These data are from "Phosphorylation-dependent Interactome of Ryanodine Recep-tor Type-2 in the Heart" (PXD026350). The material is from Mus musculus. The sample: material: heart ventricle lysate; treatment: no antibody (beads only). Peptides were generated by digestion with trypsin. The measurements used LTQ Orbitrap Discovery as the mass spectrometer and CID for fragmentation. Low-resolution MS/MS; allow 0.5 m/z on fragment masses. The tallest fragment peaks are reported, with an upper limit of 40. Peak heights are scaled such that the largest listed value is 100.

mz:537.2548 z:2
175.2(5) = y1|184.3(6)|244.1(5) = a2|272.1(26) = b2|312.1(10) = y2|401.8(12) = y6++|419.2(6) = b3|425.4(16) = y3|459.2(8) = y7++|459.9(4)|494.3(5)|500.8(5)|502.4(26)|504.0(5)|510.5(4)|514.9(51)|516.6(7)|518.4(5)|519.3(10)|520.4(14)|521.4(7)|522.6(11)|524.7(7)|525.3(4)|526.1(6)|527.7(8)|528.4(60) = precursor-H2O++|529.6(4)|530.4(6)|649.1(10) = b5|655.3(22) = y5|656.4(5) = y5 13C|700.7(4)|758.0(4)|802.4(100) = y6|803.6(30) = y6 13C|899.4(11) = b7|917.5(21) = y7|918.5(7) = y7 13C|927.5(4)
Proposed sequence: [+57.0215]-VDFDDIHR
Match probability: 85%
Other candidates: n/a
PTMs: carbamidomethylation on the N-terminus
Intensity explained: 63%
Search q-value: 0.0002
Residues the ladder does not order: none